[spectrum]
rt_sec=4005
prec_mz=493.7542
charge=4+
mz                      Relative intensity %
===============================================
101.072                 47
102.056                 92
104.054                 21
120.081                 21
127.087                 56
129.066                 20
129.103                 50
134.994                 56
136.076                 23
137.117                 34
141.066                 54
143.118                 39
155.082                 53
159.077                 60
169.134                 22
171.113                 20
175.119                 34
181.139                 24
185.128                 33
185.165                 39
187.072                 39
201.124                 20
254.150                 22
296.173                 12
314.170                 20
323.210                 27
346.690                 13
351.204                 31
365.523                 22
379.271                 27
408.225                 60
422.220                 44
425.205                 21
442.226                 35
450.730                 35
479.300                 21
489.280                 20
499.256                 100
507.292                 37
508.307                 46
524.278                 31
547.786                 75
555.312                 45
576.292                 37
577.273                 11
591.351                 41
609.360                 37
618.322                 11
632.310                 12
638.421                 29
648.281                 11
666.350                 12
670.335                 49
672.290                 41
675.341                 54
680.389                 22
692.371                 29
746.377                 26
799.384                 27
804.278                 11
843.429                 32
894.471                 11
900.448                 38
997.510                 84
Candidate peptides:
- GEPGPVGVQGPPGPAGEEGKR	99%
Mods: none
Bonds covered: 11 of 20
Observed mass: 1970.988 Da
Order not shown by the fragments: G1-E2, P3-Q9, E18-K20
Interpreted peaks: 101.07 immonium Q, 102.06 immonium E, 159.08 a2+, 175.12 y1+, 187.07 b2+, 254.15 GPV internal, 351.20 PGPV internal, 365.52 y11+++, 408.23 PGPVG internal, 422.22 y8++, 450.73 y9++, 489.28 y4+, 499.26 y10++, 507.29 PGPVGV internal, 547.79 y11++, 576.29 y12++, 618.32 y5+, 675.34 y6+, 746.38 y7+, 843.43 y8+, 900.45 y9+, 997.51 y10+

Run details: Taxonomy: Homo sapiens. Experimental condition: material: cultured cells; method: SILAC triplex (light, medium, heavy), Q Exactive HCD DDA; mixed cell types: embryonic stem cells, embryonic stem cell-derived MSC, bone marrow-derived MSC; extract: nuclear protein fraction; fraction: 2. For digestion, trypsin was used. Method used for fragmentation: HCD.